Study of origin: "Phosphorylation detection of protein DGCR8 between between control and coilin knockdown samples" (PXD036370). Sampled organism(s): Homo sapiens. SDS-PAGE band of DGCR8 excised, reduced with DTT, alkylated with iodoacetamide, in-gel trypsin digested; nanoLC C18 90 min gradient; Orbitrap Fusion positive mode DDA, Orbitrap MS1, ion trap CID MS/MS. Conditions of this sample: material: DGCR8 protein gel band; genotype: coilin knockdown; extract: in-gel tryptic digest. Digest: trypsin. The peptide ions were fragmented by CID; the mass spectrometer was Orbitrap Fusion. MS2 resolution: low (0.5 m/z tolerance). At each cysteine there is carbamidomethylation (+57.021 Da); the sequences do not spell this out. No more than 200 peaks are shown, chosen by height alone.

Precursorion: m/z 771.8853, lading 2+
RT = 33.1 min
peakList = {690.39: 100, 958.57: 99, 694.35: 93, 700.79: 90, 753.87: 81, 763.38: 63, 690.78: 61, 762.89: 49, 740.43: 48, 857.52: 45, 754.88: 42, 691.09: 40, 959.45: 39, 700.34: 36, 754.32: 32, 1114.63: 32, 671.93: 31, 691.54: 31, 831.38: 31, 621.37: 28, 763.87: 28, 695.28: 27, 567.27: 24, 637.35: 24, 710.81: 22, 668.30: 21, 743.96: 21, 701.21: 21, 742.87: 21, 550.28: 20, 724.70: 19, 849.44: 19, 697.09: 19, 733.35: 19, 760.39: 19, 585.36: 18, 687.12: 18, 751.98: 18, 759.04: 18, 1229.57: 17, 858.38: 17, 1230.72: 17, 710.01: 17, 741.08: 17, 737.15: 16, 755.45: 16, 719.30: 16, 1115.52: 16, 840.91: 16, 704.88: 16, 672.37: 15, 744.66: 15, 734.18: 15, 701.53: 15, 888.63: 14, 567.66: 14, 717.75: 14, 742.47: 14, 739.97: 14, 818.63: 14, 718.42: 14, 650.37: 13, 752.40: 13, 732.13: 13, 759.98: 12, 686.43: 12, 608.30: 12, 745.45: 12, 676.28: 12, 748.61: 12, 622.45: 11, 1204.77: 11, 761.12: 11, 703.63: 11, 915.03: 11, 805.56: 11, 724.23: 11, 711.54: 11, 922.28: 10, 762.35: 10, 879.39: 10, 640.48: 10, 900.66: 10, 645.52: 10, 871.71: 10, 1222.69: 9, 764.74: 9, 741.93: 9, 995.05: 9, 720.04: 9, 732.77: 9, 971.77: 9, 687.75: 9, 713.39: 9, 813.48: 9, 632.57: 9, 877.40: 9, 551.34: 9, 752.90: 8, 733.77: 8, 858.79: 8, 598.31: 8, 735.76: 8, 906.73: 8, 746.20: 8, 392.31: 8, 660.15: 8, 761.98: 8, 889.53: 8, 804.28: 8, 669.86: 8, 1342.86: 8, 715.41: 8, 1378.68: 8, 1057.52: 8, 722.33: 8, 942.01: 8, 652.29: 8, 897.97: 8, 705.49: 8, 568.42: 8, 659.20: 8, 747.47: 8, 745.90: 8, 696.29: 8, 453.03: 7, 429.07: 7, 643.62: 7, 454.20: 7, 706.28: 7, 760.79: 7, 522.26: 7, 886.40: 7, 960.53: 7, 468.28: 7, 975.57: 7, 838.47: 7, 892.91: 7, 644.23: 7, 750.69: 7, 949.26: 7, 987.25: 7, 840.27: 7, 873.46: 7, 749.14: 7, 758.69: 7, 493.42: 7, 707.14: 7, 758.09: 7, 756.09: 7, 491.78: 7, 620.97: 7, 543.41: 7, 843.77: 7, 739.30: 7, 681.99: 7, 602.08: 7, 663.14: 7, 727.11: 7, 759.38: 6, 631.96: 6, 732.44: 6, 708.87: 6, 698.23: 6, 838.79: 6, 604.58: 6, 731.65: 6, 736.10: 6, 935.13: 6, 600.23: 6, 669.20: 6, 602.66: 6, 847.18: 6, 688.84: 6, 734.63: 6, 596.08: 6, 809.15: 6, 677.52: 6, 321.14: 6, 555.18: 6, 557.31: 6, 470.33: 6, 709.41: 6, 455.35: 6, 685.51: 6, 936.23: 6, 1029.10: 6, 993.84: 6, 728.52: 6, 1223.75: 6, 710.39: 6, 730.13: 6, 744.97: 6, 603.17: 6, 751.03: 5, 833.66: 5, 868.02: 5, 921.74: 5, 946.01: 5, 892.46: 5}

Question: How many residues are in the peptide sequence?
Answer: 16 residues in total.

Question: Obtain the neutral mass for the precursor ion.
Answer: Computed: 1541.756 Da. Method: (m/z − 1.00728) × 2.

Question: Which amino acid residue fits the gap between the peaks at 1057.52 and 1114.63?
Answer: The spacing comes out at 57.11. That corresponds to glycine (G), residue mass 57.02.

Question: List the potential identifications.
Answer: {"VTIDGVTYGSGTASSK": "99%"}

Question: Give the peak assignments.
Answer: y10 at 958.57; y8 at 694.35; parent-H2O++ at 763.38; y9 at 857.52; y10 isotope at 959.45; y12 at 1114.63; y14++ at 671.93; y8 isotope at 695.28; y7 at 637.35; y6 at 550.28; b8 at 849.44; b6 at 585.36; y13 at 1229.57; y9 isotope at 858.38; y12 isotope at 1115.52; b7 at 686.43; b13 at 1222.69; y6 isotope at 551.34; y4 at 392.31; b15-H2O at 1378.68; y11 at 1057.52; b5-H2O at 468.28; b10-H2O at 975.57; y5 at 493.42; b13 isotope at 1223.75

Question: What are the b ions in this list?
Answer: b6, b7, b8 and b13.

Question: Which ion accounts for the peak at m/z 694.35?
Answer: At m/z 694.35 the ion is y8, which denotes the last 8 residues (GSGTASSK), charge 1+.

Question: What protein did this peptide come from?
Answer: Microprocessor complex subunit DGCR8 (DGCR8, Q8WYQ5), residues 546 to 561.

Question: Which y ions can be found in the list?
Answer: y4, y5, y6, y7, y8, y9, y10, y11, y12, y13 and y14.